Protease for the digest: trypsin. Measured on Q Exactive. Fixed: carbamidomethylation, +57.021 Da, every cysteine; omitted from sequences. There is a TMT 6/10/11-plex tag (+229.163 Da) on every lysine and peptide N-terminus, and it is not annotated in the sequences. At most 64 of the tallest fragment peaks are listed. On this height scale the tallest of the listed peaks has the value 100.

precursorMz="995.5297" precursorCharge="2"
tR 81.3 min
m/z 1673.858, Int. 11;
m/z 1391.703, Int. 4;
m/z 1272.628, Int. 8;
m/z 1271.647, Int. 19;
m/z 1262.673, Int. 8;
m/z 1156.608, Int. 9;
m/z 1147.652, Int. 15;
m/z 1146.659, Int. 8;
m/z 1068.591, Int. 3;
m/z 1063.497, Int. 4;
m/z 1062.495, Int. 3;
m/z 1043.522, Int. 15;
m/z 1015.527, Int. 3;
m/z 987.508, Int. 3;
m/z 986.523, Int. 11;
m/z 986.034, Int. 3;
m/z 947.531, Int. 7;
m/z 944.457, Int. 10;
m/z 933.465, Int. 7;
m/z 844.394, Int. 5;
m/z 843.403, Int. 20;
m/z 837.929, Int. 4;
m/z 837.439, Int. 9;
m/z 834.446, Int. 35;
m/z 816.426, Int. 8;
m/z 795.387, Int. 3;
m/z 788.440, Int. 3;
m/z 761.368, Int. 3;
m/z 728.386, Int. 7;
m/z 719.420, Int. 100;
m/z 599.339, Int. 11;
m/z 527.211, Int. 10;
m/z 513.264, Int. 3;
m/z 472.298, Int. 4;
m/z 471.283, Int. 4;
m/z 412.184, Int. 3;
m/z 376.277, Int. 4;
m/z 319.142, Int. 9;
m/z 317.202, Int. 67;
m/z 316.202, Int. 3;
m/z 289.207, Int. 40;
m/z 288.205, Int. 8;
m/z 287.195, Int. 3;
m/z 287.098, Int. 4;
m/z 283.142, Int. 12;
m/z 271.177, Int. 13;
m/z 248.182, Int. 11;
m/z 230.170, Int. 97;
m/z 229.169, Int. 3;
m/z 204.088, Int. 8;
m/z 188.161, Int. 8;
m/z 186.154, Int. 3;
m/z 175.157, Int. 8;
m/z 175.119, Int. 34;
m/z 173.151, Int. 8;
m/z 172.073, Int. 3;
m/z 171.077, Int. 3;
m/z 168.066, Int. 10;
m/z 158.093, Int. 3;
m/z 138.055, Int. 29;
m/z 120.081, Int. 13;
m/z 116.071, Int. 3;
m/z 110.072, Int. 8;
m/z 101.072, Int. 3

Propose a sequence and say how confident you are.
  SPGQEDTVLN(+0.98)GNFIIR, 99%

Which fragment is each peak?
719.420 y6, 230.170 whole tag, 317.202 b1, 289.207 a1, 834.446 y7, 175.119 y1, 843.403 b6, 1271.647 b10, 1043.522 b8, 1147.652 y10, 120.081 immonium F, 271.177 y2-17, 283.142 int(PGQ), 599.339 b4, 986.523 prec-18^2, 1673.858 y15, 944.457 b7, 527.211 int(PGQED), 1156.608 b9, 837.439 y15^2, 319.142 int(GNF), 1262.673 y11, 288.205 y2, 947.531 y8, 728.386 b5, 1391.703 y12, 471.283 b3, 287.098 int(N(+0.98)GN), 172.073 int(GN), 101.072 immonium Q, 1015.527 a8, 412.184 int(PGQE), 158.093 y1-17

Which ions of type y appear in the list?
y1, y2, y6, y7, y8, y10, y11, y12 and y15.